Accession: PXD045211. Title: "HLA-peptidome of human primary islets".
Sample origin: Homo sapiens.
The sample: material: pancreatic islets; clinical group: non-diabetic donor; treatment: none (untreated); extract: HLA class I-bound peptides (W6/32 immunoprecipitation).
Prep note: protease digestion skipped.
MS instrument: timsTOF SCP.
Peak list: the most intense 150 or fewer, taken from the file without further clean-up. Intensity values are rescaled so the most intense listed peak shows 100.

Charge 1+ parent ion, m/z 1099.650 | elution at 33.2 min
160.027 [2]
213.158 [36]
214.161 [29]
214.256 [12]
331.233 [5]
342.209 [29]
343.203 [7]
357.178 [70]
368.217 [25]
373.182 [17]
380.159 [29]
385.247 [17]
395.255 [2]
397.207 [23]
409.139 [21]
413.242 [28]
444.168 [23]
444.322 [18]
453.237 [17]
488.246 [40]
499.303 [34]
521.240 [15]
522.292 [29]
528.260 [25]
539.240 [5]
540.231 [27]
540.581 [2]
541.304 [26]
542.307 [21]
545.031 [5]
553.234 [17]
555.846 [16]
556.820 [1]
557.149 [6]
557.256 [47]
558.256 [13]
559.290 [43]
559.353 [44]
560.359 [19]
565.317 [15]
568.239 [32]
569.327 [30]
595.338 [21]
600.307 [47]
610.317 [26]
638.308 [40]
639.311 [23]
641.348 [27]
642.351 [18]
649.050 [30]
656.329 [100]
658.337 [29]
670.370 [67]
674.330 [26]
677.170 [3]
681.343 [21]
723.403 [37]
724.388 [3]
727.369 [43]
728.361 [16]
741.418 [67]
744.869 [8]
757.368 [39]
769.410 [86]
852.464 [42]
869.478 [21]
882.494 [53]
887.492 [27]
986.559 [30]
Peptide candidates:
1) VLEAQDLIAK (high)
Mods: none | Formula: C49H86N12O16 | Calculated mass: 1098.6285 Da | Explained intensity: 43% | Order not fixed by the main ion series: V1-L2, A9-K10
Assignments: 331.23 (y3+), 444.32 (y4+), 559.35 (y5+), 887.49 (y8+), 213.16 (b2+), 342.21 (b3+), 413.24 (b4+), 541.30 (b5+), 656.33 (b6+), 769.41 (b7+), 882.49 (b8+), 670.37 (y6-NH3+), 741.42 (y7-NH3+), 869.48 (y8-H2O+), 638.31 (b6-H2O+), 385.25 (a4+), 357.18 (int(QDL)), 444.17 (int(EAQD)), 560.36 (y5+ isotope), 639.31 (b6-H2O+ isotope)